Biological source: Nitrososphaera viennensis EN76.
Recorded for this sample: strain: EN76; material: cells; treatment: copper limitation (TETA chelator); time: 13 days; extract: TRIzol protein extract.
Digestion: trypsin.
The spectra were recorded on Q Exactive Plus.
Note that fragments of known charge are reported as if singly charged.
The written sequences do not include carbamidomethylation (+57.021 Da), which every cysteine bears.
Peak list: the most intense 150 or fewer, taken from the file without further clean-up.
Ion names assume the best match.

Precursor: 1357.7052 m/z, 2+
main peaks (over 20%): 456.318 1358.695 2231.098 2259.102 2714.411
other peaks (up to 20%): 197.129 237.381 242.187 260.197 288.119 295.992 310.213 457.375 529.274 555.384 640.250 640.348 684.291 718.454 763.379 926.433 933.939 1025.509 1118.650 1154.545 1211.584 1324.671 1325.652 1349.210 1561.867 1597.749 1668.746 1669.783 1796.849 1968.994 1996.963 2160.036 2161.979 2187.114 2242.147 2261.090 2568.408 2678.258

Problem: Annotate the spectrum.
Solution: [(197.129, "internal-VP"), (242.187, "y2-18"), (260.197, "y2"), (288.119, "internal-TDA"), (310.213, "internal-PVL"), (456.318, "y4"), (529.274, "b5"), (555.384, "y5"), (718.454, "y6"), (763.379, "b7"), (926.433, "b8"), (933.939, "b18-17^2"), (1025.509, "b9"), (1154.545, "b10"), (1211.584, "b11"), (1324.671, "b12"), (1349.210, "prec-17^2"), (1597.749, "b15"), (1796.849, "b17"), (1996.963, "b19"), (2160.036, "b20"), (2231.098, "a21"), (2259.102, "b21"), (2714.411, "prec")]

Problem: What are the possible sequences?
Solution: RLSGDYAYVEGIGTDAQSLYVPVLK [firm, 99%]

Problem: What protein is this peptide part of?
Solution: Uncharacterized protein (NVIE_002310, A0A060HMM3), residues 74 to 98.

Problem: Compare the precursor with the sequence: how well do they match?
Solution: With a calculated m/z of 1357.7054, the error comes to -0.2 ppm.

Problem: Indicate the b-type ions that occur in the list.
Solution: b5, b7, b8, b9, b10, b11, b12, b15, b17, b19, b20 and b21.

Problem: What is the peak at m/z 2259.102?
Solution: At m/z 2259.102 the ion is b21, which denotes the first 21 residues (RLSGDYAYVEGIGTDAQSLYV), charge 1+.